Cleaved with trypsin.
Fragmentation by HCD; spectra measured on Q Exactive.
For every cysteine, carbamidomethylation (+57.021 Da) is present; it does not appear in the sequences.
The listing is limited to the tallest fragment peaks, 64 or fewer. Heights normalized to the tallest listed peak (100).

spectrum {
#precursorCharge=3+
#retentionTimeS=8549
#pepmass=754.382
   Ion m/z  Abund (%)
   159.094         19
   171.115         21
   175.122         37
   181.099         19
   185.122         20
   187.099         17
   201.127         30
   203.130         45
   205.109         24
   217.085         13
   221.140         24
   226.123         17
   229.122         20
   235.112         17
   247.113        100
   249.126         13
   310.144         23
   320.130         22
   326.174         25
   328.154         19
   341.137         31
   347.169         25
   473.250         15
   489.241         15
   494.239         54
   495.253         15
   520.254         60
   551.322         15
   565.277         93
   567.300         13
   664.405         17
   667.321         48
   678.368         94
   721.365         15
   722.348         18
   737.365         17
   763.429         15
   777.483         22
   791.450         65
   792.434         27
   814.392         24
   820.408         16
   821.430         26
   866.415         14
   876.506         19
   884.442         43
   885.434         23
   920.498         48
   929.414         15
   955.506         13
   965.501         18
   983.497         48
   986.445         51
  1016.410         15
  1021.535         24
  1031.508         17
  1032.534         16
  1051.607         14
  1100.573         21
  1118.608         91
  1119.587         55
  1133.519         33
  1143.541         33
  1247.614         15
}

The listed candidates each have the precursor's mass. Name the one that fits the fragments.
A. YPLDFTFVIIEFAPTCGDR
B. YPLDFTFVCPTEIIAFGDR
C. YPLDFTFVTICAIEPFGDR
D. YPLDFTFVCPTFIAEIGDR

Select B (YPLDFTFVCPTEIIAFGDR).

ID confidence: confident
Matched peaks: 175.122 = y1; 310.144 = int PTE-H2O; 320.130 = int FGD; 326.174 = int PLD; 328.154 = int PTE; 347.169 = y3; 489.241 = b4; 494.239 = y4; 565.277 = y5; 678.368 = y6; 721.365 = int PLDFTF; 737.365 = b6; 791.450 = y7; 866.415 = b7-H2O; 884.442 = b7; 920.498 = y8; 955.506 = a8; 965.501 = b8-H2O; 983.497 = b8; 1021.535 = y9; 1100.573 = y10-H2O; 1118.608 = y10; 1143.541 = b9